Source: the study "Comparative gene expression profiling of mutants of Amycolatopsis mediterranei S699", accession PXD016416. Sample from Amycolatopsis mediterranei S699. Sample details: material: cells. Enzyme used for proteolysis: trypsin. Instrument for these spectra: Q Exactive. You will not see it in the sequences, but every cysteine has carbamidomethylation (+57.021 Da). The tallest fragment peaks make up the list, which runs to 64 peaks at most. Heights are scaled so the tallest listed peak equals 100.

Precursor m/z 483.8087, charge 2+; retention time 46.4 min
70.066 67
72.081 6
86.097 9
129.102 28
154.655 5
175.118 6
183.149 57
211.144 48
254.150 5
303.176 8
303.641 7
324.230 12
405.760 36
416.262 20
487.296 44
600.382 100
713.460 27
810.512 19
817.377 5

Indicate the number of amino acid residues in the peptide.
10 amino acid residues.

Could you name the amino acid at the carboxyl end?
Arginine, R.

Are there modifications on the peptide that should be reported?
None to report.

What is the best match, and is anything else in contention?
1. GVPLLALAGR 0.99

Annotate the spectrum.
70.066 [immonium P] | 72.081 [immonium V] | 86.097 [immonium L/I] | 129.102 [a2] | 175.118 [y1] | 183.149 [internal-PL-CO] | 211.144 [internal-PL] | 254.150 [b3] | 303.176 [y3] | 405.760 [y8 2+] | 416.262 [y4] | 487.296 [y5] | 600.382 [y6] | 713.460 [y7] | 810.512 [y8]

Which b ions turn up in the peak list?
b3.

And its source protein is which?
Glycerate kinase (RAM_09385, A0A9R0NTH9), residues 313 to 322.

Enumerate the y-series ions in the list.
y1, y3, y4, y5, y6, y7 and y8.